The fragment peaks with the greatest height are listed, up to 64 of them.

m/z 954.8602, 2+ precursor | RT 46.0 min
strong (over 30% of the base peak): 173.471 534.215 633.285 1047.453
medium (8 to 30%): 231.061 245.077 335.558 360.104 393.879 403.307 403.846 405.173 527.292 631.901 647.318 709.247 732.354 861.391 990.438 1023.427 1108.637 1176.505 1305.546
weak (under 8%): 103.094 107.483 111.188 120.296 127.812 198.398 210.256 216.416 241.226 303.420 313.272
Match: DDEDEEEGEEVVEDRD, 99%
Formula: C73H109N19O41
Mass error: +1.6 ppm
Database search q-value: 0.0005
Assignments:
405.173	y3
534.215	y4
633.285	y5
732.354	y6
861.391	y7
990.438	y8
1047.453	y9
1176.505	y10
1305.546	y11
231.061	b2
360.104	b3
245.077	int. DE

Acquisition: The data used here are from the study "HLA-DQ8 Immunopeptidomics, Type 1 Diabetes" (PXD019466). The biological source of the sample is Homo sapiens. Cells lysed, HLA-DQ purified with anti-DQ antibody (SPV-L3), peptides eluted with acetic acid, RP-HPLC fractionated, concatenated fractions analysed by nanoLC on Orbitrap Fusion, data-dependent acquisition. The sample: material: B lymphoblastoid cells (EBV-transformed), HLA-DQ8 immunopurified peptides; extract: anti-HLA-DQ immunoaffinity, acid elution. The peptides under study were measured in the absence of a protease digestion step. These spectra were measured on Orbitrap Fusion.